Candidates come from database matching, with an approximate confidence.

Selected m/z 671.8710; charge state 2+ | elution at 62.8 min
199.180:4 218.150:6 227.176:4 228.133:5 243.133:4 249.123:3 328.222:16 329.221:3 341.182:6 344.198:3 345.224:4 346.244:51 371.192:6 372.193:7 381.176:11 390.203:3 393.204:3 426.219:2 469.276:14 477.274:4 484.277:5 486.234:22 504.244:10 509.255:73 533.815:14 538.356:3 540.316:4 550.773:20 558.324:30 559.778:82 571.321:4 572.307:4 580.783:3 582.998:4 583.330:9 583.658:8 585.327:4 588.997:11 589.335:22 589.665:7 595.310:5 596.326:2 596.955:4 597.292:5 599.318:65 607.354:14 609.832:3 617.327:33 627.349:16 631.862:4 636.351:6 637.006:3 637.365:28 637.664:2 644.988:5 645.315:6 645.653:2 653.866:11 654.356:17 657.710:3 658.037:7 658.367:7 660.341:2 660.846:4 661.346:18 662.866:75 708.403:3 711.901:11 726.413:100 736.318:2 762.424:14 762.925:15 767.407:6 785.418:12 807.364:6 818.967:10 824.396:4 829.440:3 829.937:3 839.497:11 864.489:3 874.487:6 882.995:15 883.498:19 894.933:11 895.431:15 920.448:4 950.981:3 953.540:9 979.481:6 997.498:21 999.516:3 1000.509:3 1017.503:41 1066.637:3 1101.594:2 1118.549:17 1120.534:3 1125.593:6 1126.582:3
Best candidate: EFLNLPAPDKKA [99%]
Molecular formula: C62H99N15O18
Calculated monoisotopic mass: 1341.7293 Da
Explained intensity: 50%
Bonds covered: 9 of 11
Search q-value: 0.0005
Observed mass: 1341.727 Da
Order not shown by the fragments: P6-A7, P8-D9
Peak assignments: y2 at 218.150; int. LN at 228.133; a2 at 249.123; y3-17 at 329.221; int. PDK at 341.182; y3 at 346.244; b3-18 at 372.193; int. PAPD at 381.176; b3 at 390.203; int. PDKK at 469.276; y9^2 at 477.274; b4-18 at 486.234; b4 at 504.244; y10^2 at 533.815; y5-18 at 540.316; y5 at 558.324; a5 at 589.335; b5-18 at 599.318; y11^2 at 607.354; b5 at 617.327; b11^2 at 627.349; int. PAPDKK at 637.365; p-18^2 at 662.866; y7-18 at 708.403; y7 at 726.413; b7-18 at 767.407; b7 at 785.418; y8 at 839.497; y9 at 953.540; b9-18 at 979.481; b9 at 997.498; b10 at 1125.593

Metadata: Experimental condition: organism: acid mine drainage microbial community; material: biofilm; time: time point 0; setting: laboratory bioreactor, 40 °C, aerobic. Proteolysis: trypsin. MS/MS on LTQ Orbitrap Velos, fragmentation by CID.